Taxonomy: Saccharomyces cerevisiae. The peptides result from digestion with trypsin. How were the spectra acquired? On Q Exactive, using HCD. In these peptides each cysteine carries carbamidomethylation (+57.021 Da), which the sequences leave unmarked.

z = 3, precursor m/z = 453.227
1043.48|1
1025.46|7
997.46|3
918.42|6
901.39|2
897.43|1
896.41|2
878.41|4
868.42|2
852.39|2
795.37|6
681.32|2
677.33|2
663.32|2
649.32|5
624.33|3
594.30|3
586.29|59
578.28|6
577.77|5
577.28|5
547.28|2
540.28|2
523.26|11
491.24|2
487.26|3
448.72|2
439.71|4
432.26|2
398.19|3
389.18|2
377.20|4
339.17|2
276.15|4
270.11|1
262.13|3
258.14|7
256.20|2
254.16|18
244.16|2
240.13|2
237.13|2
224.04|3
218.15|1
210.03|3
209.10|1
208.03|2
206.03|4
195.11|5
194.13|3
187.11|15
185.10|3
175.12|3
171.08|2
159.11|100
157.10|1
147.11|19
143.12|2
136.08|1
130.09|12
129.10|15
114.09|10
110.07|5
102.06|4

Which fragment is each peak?
102.06 [imm E], 129.10 [y1-H2O], 130.09 [y1-NH3], 147.11 [y1], 159.11 [a2], 187.11 [b2], 254.16 [internal-PR], 258.14 [y2-H2O], 270.11 [internal-PGD], 276.15 [y2], 377.20 [y3], 491.24 [y4], 523.26 [internal-PRPGD], 577.28 [y11-H2O++], 577.77 [y11-NH3++], 578.28 [y5], 586.29 [y11++], 594.30 [internal-PRPGDA], 649.32 [y6], 901.39 [y9-NH3], 918.42 [y9]

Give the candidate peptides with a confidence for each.
#1 SVPRPGDASNTEK: 99%

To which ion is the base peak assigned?
The ion observed at m/z 159.11 is a2. It represents the first 2 residues (SV), charge 1+, minus CO.

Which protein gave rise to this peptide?
Ribulose-phosphate 3-epimerase (RPE1, P46969), residues 59 to 71.

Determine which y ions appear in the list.
y1, y2, y3, y4, y5, y6, y9 and y11.